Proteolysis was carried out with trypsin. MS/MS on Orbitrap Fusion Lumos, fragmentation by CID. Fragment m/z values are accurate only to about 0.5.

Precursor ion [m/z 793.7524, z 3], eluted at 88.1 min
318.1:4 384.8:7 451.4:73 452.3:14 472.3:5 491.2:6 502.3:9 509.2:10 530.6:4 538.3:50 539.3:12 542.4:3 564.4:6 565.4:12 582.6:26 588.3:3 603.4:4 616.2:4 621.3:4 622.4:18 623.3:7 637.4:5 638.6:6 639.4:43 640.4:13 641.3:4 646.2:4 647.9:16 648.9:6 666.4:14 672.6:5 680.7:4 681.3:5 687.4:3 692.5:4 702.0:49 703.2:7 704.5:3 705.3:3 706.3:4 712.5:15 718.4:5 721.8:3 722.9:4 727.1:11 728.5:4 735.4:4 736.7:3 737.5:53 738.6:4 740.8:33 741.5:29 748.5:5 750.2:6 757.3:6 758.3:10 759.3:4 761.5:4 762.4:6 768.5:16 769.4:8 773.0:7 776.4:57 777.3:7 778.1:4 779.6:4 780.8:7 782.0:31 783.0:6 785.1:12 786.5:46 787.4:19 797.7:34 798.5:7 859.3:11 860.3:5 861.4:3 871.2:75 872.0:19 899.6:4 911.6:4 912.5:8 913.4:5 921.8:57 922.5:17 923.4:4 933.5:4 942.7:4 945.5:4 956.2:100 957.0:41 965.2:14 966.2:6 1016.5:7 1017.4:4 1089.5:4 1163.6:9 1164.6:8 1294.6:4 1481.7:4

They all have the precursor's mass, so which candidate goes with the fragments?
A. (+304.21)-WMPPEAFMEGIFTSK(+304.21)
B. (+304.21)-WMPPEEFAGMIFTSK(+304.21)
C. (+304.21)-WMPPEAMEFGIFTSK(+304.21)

Pick A, (+304.21)-WMPPEAFMEGIFTSK(+304.21). Count the b and y ions that match: 13 for A, 9 for B and 11 for C.

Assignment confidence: 99%
Annotation: y1 = 451.4, y2 = 538.3, y3 = 639.4, y4 = 786.5, y5 = 899.6, b1 = 491.2, b2 = 622.4, b5 = 945.5, b6 = 1016.5, b7 = 1163.6, b7++ = 582.6, b8 = 1294.6, b8++ = 647.9, b9++ = 712.5, b10++ = 740.8, b11++ = 797.7, b12++ = 871.2, b13++ = 921.8, b14++ = 965.2, y4-H2O = 768.5, b14-H2O++ = 956.2, y1 iso1 = 452.3, y2 iso1 = 539.3, b2 iso1 = 623.3, y3 iso1 = 640.4, y4 iso1 = 787.4, b6 iso1 = 1017.4, b7 iso1 = 1164.6